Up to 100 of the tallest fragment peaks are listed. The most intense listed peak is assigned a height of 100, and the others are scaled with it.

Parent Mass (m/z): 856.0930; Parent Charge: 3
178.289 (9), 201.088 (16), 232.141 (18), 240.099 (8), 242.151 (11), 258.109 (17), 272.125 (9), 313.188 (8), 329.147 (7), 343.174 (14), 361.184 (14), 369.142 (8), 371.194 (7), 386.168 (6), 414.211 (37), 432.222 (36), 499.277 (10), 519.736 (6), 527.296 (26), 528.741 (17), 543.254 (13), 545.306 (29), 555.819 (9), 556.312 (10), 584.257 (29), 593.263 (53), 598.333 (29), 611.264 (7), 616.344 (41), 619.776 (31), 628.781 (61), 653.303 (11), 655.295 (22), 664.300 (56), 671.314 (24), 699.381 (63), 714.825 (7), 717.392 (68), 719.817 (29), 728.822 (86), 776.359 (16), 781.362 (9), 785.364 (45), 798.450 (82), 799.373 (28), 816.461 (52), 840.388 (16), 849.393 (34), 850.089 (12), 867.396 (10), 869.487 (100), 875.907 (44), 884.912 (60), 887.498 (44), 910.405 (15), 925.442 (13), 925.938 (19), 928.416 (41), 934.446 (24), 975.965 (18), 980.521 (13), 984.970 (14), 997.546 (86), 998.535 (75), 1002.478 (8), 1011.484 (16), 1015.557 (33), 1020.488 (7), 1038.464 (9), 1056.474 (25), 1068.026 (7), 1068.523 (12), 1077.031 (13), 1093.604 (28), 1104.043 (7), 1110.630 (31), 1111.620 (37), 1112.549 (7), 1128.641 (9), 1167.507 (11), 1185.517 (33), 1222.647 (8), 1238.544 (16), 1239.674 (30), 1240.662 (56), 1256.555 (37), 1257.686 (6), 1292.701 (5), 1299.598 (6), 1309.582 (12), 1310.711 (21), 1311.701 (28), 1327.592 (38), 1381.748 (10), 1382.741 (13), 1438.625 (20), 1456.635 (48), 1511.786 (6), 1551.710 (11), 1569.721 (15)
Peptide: ERQEQQEQEAAELQAVT(-18.01)AIAEGR - 80%
Neutral mass: 2565.257 Da
Matched peaks: 232.141: y2 | 361.184: y3 | 432.222: y4 | 545.306: y5 | 616.344: y6 | 699.381: y7 | 798.450: y8 | 869.487: y9 | 997.546: y10 | 499.277: y10++ | 1110.630: y11 | 555.819: y11++ | 1239.674: y12 | 1310.711: y13 | 1381.748: y14 | 1077.031: y20++ | 414.211: b3 | 543.254: b4 | 671.314: b5 | 799.373: b6 | 928.416: b7 | 1056.474: b8 | 528.741: b8++ | 1185.517: b9 | 593.263: b9++ | 1256.555: b10 | 628.781: b10++ | 1327.592: b11 | 664.300: b11++ | 1456.635: b12 | 728.822: b12++ | 1569.721: b13 | 785.364: b13++ | 849.393: b14++ | 884.912: b15++ | 934.446: b16++ | 975.965: b17++ | 1011.484: b18++ | 1068.026: b19++ | 343.174: y3-H2O | 527.296: y5-H2O | 598.333: y6-H2O | 980.521: y10-NH3 | 1093.604: y11-NH3 | 1222.647: y12-NH3 | 1292.701: y13-H2O | 1068.523: y20-NH3++ | 653.303: b5-H2O | 781.362: b6-H2O | 910.405: b7-H2O | 1038.464: b8-H2O | 519.736: b8-H2O++ | 1167.507: b9-H2O | 584.257: b9-H2O++ | 1238.544: b10-H2O | 619.776: b10-H2O++ | 1309.582: b11-H2O | 655.295: b11-H2O++ | 1438.625: b12-H2O | 719.817: b12-H2O++ | 1551.710: b13-H2O | 776.359: b13-H2O++ | 840.388: b14-H2O++ | 875.907: b15-H2O++ | 925.442: b16-H2O++ | 925.938: b16-NH3++ | 1002.478: b18-H2O++ | 1299.598: a11 | 850.089: parent-H2O+++ | 201.088: internal EA | 240.099: internal QE-H2O | 242.151: internal LQ | 258.109: internal QE | 272.125: internal EAA | 313.188: internal LQA | 329.147: internal QEA | 371.194: internal ELQ | 386.168: internal QEQ | 1382.741: y14 isotope

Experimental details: Sampled organism(s): Escherichia coli. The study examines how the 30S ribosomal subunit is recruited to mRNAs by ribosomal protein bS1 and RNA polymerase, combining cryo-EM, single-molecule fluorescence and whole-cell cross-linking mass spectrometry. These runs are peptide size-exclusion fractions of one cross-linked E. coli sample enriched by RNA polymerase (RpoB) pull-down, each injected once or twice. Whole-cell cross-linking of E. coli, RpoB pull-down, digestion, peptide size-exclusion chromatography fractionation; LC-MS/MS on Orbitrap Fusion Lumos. Experimental condition: fraction: peptide SEC fraction 8. The proteins were cleaved with trypsin. Instrument: Orbitrap Fusion Lumos; fragmentation: HCD.